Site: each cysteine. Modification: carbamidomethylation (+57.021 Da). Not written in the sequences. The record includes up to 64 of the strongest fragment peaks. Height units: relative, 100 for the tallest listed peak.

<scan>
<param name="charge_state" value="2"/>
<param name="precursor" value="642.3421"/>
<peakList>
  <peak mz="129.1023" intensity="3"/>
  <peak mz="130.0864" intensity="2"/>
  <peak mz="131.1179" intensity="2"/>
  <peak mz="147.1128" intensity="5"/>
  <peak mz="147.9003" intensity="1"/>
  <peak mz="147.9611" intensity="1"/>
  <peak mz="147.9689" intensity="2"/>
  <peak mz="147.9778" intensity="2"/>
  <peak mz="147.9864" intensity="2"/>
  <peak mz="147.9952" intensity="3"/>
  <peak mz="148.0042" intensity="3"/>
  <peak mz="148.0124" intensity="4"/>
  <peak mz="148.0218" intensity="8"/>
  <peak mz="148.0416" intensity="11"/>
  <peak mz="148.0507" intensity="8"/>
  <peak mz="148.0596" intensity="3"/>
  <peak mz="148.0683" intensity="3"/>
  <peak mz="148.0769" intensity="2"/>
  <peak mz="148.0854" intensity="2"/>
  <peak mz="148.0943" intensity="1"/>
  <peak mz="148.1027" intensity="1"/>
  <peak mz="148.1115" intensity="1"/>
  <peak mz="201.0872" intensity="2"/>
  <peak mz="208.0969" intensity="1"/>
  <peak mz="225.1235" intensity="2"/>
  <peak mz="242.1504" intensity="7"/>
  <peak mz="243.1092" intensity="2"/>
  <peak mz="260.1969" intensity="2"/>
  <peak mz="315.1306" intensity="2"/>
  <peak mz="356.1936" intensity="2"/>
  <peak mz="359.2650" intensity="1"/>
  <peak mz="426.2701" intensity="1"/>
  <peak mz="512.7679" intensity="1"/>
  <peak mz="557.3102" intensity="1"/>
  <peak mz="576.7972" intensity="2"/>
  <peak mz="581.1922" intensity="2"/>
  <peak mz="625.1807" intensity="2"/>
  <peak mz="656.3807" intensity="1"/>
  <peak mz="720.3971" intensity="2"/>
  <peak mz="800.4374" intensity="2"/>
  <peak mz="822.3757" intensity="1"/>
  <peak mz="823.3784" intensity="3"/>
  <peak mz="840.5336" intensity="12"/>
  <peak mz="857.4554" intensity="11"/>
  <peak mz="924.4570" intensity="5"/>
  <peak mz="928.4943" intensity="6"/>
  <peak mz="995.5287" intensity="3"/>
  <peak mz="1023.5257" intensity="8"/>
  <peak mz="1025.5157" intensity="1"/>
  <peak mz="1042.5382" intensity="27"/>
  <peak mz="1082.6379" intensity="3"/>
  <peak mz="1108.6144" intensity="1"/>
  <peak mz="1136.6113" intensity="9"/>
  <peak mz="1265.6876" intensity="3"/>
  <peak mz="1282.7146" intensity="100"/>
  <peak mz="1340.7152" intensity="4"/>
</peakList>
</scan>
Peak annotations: y3 at 426.27; y4 at 557.31; y5 at 656.38; y7 at 800.44; y8 at 857.46; y9 at 928.49; y10 at 1042.54; b2 at 242.15; b3 at 356.19; y10-NH3 at 1025.52; y10-H2O 2+ at 512.77; y11-H2O 2+ at 576.80; b2-NH3 at 225.12; internal-NAG at 243.11
Top candidate: IQNAGGSVMIQR(+10.01)
Conf.: very high
Modifications: a heavy SILAC label on R12; Elemental formula: C46[13C]6H92N14[15N]4O17S; Precursor mass error: +0.4 ppm; Share of listed intensity explained: 23%; Cleavages seen: 7 of 11

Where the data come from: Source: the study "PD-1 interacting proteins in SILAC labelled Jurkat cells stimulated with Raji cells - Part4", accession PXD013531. Sample source (organism): Homo sapiens. Recorded for this sample: strain: Jurkat T cells with heavy-labelled Raji B cells; material: PD-1-OST affinity-purified complexes from cell lysate; extract: Strep-Tactin affinity purification. Protein cleavage by trypsin. Source instrument: Orbitrap Fusion Lumos. Charge deconvolution was applied to those fragments whose charge was readable.